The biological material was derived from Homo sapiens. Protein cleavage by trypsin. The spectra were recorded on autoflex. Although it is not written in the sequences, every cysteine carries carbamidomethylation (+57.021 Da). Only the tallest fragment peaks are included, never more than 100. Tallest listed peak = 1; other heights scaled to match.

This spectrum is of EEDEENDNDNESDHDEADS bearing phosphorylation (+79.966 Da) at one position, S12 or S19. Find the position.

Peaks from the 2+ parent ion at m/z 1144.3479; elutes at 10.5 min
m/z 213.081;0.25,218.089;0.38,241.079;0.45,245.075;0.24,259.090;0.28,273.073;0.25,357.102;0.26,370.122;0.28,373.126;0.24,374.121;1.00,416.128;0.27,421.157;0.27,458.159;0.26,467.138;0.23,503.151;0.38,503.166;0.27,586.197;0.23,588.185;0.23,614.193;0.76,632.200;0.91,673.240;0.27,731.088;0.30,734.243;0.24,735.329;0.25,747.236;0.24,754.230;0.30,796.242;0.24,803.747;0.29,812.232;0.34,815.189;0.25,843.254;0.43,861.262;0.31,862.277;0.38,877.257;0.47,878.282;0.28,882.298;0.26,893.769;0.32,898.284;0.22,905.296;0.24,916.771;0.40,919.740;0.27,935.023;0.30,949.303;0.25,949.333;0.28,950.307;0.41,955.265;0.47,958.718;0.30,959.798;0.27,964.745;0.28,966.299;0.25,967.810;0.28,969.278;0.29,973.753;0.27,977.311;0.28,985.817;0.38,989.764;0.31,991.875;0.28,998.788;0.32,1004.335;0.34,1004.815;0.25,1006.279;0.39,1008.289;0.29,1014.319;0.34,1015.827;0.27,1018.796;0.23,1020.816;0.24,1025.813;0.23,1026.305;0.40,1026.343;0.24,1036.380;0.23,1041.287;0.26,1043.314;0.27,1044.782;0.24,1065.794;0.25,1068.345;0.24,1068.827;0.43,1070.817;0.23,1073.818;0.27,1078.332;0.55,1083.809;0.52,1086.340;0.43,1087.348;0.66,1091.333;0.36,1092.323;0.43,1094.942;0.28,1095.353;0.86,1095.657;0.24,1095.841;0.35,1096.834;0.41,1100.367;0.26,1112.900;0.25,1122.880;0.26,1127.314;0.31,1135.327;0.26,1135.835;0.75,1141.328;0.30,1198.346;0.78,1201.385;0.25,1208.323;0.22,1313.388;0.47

The peptide is EEDEENDNDNES[Phospho]DHDEADS, with the modification on S12. Placement on S12 fits y4 at 421.157, y6 at 673.240 and b16(2+) at 998.788; placement on S19 does not.

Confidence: confident, 98%
Assigned peaks: y4 = 421.157, y6 = 673.240, y8 = 955.265, y10 = 1198.346, y11 = 1313.388, b2 = 259.090, b3 = 374.121, b4 = 503.166, b5 = 632.200, b7 = 861.262, b16(2+) = 998.788, y10-98 = 1100.367, y17-98(2+) = 966.299, y18-18(2+) = 1070.817, b2-18 = 241.079, b5-18 = 614.193, b7-18 = 843.254, b17-17(2+) = 1025.813, precursor-98(2+) = 1095.353, precursor-18(2+) = 1135.327, precursor-17(2+) = 1135.835